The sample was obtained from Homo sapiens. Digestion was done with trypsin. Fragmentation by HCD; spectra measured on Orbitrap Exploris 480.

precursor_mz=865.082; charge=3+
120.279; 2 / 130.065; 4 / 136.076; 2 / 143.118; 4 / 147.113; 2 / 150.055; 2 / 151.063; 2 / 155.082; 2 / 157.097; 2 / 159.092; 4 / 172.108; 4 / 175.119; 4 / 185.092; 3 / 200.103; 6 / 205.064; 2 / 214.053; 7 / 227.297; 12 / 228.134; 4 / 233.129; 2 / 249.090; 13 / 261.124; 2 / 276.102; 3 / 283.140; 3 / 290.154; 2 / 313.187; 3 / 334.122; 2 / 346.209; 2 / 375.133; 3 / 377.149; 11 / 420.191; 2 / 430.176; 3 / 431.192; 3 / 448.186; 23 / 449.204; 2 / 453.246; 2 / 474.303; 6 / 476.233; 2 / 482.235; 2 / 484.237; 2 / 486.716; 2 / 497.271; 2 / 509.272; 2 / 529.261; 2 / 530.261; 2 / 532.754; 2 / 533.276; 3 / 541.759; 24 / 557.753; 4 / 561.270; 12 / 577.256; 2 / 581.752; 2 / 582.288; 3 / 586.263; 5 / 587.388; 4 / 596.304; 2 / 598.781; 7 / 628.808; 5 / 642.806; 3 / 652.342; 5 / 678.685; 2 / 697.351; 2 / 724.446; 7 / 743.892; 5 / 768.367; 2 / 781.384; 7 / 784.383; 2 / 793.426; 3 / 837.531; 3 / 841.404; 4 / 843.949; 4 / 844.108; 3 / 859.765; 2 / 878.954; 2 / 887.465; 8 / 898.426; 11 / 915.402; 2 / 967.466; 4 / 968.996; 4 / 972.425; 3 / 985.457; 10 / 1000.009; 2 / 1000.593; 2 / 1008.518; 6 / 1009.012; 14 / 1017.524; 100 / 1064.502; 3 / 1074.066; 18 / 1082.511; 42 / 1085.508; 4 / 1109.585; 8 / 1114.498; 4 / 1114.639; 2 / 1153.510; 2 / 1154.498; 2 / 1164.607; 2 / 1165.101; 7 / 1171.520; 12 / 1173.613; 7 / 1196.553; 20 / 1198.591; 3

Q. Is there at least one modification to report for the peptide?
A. Yes. What should be reported: oxidation on M10.

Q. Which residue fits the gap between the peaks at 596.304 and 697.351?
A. With a residue mass of 101.048, threonine (T) matches the gap of 101.047.

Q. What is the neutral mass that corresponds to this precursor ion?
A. Using (m/z − 1.00728) × 3, the mass is 2592.224 Da.

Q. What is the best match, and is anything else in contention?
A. QAPGQGLEWM[Oxidation]GIINPSGGSTSYAQK
P(correct): 0.98

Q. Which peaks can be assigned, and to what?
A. 1082.511 is y11; 541.759 is y11^2+; 1196.553 is y12; 1171.520 is b11; 898.426 is y9; 985.457 is y10; 598.781 is y12^2+; 781.384 is b8; 200.103 is b2; 652.342 is b7; 841.404 is y8; 967.466 is b9; 1114.498 is b10; 159.092 is imm(W); 172.108 is a2; 283.140 is PGQ internal; 582.288 is PGQGLE internal; 1064.502 is y11-H2O; 532.754 is y11-H2O^2+; 147.113 is y1; 346.209 is y3; 509.272 is y4; 136.076 is imm(Y); 482.235 is b5; 784.383 is y7; 1154.498 is b11-NH3; 453.246 is PGQGL internal; 596.304 is y5; 1153.510 is b11-H2O; 697.351 is y6
Likely co-fragmented peptide: TM[Oxidation]QALPYSTVGNSNNYLHLSVLR, 3+, precursor 865.44. Ions: 175.119 is y1; 249.090 is b2; 377.149 is b3; 448.186 is b4; 474.303 is y4; 561.270 is b5; 587.388 is y5; 724.446 is y6; 837.531 is y7; 1000.593 is y8; 1114.639 is y9